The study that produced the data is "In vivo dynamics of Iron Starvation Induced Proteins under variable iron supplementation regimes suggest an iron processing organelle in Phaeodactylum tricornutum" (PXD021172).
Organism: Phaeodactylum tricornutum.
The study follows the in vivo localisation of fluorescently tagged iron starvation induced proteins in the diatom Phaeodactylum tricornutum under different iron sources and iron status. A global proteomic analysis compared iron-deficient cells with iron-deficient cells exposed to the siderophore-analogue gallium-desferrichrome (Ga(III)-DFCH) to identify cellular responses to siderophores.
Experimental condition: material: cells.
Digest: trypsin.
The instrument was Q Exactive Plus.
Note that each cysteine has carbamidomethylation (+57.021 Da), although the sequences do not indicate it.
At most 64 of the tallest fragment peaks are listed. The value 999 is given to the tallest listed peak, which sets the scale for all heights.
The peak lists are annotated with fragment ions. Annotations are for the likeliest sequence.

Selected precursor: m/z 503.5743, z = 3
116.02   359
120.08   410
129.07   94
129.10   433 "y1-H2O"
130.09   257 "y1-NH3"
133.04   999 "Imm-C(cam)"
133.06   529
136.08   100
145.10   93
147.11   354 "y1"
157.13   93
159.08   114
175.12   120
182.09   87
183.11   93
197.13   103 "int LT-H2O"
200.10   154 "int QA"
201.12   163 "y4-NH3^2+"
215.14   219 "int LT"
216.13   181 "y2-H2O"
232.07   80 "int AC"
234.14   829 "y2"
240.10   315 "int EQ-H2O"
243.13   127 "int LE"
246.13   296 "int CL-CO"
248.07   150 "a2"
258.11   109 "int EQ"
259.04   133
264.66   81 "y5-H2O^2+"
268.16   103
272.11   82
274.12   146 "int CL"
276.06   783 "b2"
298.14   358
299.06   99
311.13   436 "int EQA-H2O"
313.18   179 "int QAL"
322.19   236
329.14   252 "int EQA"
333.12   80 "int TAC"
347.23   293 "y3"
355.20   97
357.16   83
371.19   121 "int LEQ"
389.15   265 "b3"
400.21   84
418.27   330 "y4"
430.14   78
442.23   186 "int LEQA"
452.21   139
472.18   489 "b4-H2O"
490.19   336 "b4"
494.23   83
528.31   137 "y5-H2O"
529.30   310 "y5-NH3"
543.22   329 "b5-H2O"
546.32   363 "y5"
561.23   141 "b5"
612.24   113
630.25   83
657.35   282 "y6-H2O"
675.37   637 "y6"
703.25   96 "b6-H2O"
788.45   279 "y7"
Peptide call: DCLTACLEQALSK
Estimated confidence: very high
PTMs: only the fixed ones; Calculated mass: 1507.7011 Da; Mass error: +0.0 ppm; Intensity explained: 75%; Cleavages seen: 11 of 12; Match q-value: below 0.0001; Species: Phaeodactylum tricornutum; Neutral mass: 1507.701 Da; Residues the ladder does not order: D1-C2